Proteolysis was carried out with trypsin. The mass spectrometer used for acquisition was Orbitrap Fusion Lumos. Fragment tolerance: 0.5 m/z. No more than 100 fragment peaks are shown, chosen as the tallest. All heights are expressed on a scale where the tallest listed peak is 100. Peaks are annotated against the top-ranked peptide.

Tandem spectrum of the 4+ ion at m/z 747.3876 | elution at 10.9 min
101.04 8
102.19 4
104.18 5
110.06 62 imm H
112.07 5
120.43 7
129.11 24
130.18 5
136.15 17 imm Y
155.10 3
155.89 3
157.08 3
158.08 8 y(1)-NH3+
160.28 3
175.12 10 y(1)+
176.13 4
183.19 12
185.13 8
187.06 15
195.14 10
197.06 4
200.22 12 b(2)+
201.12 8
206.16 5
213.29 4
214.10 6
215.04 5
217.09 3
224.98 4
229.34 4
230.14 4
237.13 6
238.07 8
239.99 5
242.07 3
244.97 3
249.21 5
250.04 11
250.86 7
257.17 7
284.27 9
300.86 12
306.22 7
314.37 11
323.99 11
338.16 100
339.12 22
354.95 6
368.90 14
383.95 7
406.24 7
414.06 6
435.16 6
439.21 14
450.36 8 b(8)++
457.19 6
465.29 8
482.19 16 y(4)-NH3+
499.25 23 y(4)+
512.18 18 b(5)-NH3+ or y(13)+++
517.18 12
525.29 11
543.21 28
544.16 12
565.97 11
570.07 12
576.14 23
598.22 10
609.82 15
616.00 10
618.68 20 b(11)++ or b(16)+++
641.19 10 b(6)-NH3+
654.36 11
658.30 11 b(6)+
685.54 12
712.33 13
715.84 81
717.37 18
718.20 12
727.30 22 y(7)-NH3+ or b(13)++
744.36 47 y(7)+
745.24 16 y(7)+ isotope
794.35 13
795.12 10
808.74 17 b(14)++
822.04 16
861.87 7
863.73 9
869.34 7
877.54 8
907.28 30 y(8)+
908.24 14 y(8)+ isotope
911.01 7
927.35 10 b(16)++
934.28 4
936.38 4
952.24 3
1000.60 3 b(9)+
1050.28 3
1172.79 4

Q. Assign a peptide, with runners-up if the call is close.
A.
#1 KATLDEIQTVHSEYHTLLYGTSPLNR [high]

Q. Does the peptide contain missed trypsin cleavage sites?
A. Yes, 1: after K1.

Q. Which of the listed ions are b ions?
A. b2, b6, b8, b9, b14 and b16.

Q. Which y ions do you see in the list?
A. y1, y4, y7 and y8.